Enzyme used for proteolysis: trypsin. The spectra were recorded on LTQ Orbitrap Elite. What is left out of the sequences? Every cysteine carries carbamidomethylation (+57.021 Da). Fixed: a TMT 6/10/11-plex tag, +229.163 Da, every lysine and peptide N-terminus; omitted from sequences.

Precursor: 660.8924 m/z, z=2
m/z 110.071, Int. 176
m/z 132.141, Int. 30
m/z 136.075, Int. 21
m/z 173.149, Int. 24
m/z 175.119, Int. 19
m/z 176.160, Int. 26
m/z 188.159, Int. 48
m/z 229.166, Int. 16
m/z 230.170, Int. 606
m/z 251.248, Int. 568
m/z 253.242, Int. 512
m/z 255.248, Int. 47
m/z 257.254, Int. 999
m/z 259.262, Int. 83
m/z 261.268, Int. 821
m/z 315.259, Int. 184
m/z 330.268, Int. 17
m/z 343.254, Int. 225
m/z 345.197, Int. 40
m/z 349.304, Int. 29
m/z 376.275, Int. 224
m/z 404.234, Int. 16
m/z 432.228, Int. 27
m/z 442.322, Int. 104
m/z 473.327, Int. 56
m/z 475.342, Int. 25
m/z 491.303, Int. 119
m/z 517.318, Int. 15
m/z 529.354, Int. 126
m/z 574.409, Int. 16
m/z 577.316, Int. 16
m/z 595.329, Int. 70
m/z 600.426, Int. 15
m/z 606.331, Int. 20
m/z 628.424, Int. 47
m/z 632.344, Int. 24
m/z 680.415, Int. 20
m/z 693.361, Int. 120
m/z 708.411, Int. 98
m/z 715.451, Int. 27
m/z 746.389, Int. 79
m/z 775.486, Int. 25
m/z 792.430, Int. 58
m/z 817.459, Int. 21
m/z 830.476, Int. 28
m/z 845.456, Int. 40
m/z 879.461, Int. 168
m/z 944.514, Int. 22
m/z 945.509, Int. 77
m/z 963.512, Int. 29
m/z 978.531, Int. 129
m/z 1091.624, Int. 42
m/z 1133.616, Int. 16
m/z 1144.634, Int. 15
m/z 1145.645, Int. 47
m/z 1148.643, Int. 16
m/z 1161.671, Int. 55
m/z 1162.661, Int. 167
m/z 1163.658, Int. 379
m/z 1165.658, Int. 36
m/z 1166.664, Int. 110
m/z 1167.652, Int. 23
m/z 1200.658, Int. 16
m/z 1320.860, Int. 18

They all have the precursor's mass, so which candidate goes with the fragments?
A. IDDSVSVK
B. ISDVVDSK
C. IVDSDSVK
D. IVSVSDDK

Answer D: IVSVSDDK.

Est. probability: 99%
Peak annotations: 230.17 = whole tag, 315.26 = a1, 343.25 = b1, 376.28 = y1, 442.32 = b2, 491.30 = y2, 529.35 = b3, 600.43 = a4, 606.33 = y3, 628.42 = b4, 693.36 = y4, 715.45 = b5, 792.43 = y5, 830.48 = b6, 879.46 = y6, 945.51 = b7, 978.53 = y7